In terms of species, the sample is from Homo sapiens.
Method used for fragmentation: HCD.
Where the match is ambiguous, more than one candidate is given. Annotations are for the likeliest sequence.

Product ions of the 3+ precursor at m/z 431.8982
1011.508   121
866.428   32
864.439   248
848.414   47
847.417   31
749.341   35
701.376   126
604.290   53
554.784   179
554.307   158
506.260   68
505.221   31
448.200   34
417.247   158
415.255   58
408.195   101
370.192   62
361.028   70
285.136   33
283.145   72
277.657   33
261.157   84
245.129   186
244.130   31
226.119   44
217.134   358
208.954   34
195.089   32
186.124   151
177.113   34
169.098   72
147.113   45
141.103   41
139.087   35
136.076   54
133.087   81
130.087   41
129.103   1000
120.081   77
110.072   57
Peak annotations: 147.113 is y1 +K | 261.157 is y2 +N | 417.247 is y4 +GV | 554.307 is y5 +H | 277.657 is y5^2 | 701.376 is y6 +F | 864.439 is y7 +Y | 1011.508 is y8 +F | 506.260 is y8^2 | 554.784 is y9^2 +P | 370.192 is y9^3 | 186.124 is b2 +GK | 129.103 is y1-18 | 130.087 is y1-17 | 244.130 is y2-17 | 847.417 is y7-17 | 169.098 is b2-17 | 133.087 is b3-18^2 | 195.089 is HG internal | 217.134 is PF-28 internal | 245.129 is PF internal | 285.136 is FH internal | 408.195 is PFY internal | 448.200 is YFH internal | 505.221 is YFHG internal | 749.341 is PFYFHG internal | 110.072 is imm. H | 120.081 is imm. F | 136.076 is imm. Y
Assignment: GKPFYFHGVNK
Match confidence: 0.99
Modifications: none
Chemical formula: C63H88N16O14
Calculated monoisotopic mass: 1292.6666 Da
Mass error: +4.8 ppm
Share of listed intensity explained: 88%
Protein match: Beta-glucuronidase (GUSB, P08236)
Position in protein: 340-350
Protein's organism: Homo sapiens
Observed mass: 1292.673 Da